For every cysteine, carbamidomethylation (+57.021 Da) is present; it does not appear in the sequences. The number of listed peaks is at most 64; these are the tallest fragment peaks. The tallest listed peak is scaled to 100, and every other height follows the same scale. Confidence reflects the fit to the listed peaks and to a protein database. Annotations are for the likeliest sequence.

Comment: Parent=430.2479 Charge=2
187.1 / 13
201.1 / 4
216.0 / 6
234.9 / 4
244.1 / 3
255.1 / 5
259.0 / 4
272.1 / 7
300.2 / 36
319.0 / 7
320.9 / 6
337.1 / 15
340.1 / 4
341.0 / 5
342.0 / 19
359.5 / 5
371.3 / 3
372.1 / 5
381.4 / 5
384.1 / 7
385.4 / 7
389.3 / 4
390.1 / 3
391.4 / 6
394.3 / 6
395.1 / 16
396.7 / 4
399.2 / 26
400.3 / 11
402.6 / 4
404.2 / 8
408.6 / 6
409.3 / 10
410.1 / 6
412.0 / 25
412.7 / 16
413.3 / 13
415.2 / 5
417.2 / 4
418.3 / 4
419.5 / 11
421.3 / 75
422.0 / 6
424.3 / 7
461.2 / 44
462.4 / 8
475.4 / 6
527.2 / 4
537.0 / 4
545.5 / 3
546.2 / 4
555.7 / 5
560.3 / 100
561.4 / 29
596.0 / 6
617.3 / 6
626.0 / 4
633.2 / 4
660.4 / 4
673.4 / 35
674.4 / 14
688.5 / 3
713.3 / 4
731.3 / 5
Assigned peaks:
  404.2 y4
  461.2 y5
  560.3 y6
  673.4 y7
  187.1 b2
  300.2 b3
  399.2 b4
  527.2 b6
  713.3 b8
  272.1 a3
  421.3 parent-H2O 2+
  462.4 y5 M+1
  561.4 y6 M+1
  674.4 y7 M+1
Candidates, best first:
* DAIVGAVSK: near certain, 99%
Modifications: none | Molecular formula: C37H66N10O13 | Monoisotopic mass: 858.4811 Da | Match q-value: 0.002 | Precursor neutral mass: 858.481 Da | Stretches of unproven order: D1-A2, V7-S8

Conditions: Origin (species): Ceratopteris richardii. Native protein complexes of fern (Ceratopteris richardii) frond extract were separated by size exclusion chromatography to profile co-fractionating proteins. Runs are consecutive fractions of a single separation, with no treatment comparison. Conditions of this sample: run type: fraction series; material: frond extract; extract: native extract, size exclusion chromatography. Digestion protease: trypsin. Instrument | Orbitrap Fusion. Fragment tolerance: 0.5 m/z.